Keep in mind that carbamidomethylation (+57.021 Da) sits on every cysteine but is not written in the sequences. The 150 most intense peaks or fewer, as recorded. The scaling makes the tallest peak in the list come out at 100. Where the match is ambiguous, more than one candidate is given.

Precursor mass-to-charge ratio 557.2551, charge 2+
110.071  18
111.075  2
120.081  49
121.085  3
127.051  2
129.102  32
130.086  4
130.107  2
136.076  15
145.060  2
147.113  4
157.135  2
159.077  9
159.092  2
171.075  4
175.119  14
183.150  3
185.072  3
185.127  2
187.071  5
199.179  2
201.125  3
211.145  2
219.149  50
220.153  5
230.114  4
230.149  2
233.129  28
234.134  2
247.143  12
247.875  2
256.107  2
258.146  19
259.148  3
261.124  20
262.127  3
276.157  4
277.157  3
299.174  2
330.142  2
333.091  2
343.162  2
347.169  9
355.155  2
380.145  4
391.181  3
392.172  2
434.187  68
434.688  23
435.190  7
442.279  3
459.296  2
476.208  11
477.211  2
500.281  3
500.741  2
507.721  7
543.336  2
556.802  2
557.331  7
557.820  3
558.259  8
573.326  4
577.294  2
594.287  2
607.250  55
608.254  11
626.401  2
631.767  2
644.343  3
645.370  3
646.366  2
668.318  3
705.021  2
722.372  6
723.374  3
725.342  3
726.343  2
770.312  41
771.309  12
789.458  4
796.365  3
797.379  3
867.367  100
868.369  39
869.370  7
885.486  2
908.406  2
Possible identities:
  VFPYMEGDR (prob. 99%)
Elemental formula: C50H72N12O15S
Precursor error: -0.4 ppm
Cleavages seen: 7 of 8
Protein match: Histone-lysine N-methyltransferase NSD2 (NSD2, O96028)
Position in protein: 936-944
Precursor neutral mass: 1112.496 Da
Peak labels:
imm. F 120.081
imm. F 13C 121.085
imm. Y 136.076
internal EG-CO 159.077
y1 175.119
internal EG 187.071
a2 219.149
a2 13C 220.153
internal PY-CO 233.129
internal PY-CO 13C 234.134
b2 247.143
internal PY 261.124
internal PY 13C 262.127
y3-NH3 330.142
y3 347.169
y7++ 434.187
y7++ 13C 434.688
y7++ 13C2 435.190
y4 476.208
y4 13C 477.211
y8++ 507.721
y5 607.250
y5 13C 608.254
y6 770.312
y6 13C 771.309
y7 867.367
y7 13C 868.369
y7 13C2 869.370

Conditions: The analysed material came from Homo sapiens. Sample details: material: cell lysate affinity pull-down. The enzyme used for digestion was trypsin. Mass spectrometer: Q Exactive Plus. Fragmentation method: HCD.